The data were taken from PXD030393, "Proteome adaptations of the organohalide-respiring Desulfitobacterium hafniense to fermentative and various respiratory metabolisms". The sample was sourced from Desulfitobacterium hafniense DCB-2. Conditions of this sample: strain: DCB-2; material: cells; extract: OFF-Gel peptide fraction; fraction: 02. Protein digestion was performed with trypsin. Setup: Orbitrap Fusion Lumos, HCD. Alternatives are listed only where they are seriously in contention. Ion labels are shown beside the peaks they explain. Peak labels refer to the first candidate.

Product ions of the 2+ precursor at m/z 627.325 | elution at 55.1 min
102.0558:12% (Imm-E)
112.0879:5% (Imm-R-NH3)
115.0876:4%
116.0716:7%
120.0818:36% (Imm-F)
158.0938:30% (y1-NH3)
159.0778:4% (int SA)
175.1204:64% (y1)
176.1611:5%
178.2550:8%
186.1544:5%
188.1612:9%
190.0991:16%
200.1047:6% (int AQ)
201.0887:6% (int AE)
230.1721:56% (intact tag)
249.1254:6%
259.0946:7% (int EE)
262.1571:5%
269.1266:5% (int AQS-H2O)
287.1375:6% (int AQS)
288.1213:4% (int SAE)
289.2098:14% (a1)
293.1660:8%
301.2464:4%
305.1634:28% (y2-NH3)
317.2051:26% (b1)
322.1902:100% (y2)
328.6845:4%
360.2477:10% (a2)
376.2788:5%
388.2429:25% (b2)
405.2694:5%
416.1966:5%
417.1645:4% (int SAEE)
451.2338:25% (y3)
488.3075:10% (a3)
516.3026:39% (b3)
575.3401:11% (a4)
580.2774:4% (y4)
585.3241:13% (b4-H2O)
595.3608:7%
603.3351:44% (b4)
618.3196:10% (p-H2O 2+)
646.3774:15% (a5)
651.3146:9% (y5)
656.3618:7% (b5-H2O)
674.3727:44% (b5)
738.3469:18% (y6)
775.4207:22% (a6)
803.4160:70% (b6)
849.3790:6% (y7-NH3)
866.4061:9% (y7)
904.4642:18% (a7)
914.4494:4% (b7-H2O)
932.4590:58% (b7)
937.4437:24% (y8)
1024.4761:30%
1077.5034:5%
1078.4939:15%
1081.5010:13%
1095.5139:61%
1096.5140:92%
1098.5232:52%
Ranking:
1. [TMT6plex]-SAQSAEEFR | 0.99
PTMs: a TMT 6/10/11-plex tag on the N-terminus
Formula: C50[13C]4H85N14[15N]O19
Calculated mass: 1252.6251 Da
Explained intensity: 71%
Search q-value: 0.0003
Protein: ABC transporter related (Dhaf_3888, B8FSB6)
Protein positions: 569-577
Organism: Desulfitobacterium hafniense
Cleavage: one end was not made by the enzyme
Residues the ladder does not order: none